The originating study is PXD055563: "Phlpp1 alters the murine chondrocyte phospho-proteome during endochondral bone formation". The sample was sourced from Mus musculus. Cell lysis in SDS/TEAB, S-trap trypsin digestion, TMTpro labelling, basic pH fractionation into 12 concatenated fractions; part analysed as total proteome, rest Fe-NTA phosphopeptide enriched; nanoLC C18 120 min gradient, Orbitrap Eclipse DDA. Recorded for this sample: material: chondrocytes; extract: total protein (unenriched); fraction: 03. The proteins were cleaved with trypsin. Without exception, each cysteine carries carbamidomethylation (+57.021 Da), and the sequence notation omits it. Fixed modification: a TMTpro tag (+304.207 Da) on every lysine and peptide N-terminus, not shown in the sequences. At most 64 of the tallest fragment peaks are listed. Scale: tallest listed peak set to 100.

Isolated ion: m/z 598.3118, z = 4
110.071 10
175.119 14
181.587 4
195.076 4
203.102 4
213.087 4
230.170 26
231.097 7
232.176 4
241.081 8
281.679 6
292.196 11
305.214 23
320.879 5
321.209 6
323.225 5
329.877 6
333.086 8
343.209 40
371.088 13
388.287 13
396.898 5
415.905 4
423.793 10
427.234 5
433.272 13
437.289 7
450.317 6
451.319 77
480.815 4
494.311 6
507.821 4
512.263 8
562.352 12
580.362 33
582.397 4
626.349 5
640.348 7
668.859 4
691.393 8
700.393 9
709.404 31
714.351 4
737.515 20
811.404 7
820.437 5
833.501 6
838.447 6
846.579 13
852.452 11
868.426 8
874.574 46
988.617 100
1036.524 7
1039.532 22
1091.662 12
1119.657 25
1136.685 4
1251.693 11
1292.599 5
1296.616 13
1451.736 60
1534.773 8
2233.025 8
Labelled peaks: {"imm H": 110.071, "int(TE-CO)": 203.102, "int(TE-H2O)": 213.087, "int(TE)": 231.097, "y2-H2O^2": 281.679, "b2^3": 292.196, "tag ion": 305.214, "int(CGD)": 333.086, "b5^3": 427.234, "y1": 451.319, "y2-H2O": 562.352, "y2": 580.362, "b5^2": 640.348, "b6^2": 668.859, "y3-H2O": 691.393, "y3": 709.404, "b1": 737.515, "y4-H2O": 820.437, "y4": 838.447, "a2": 846.579, "b2": 874.574, "b3": 988.617, "a4": 1091.662, "b4": 1119.657, "b7": 1451.736, "b8-H2O": 1534.773}
Likeliest peptide: KHNMCGDTEEEK - confident, 99%
Mods: only the fixed ones
Elemental formula: C81[13C]21H167N21[15N]6O33S2
Theoretical neutral mass: 2389.2188 Da
Backbone bonds with an ion: 11 of 11
From protein: Glutathione S-transferase Mu 5 (Gstm5, P48774)
Protein positions: 86-97
Taxon: Mus musculus
Residues whose order the peaks leave open: none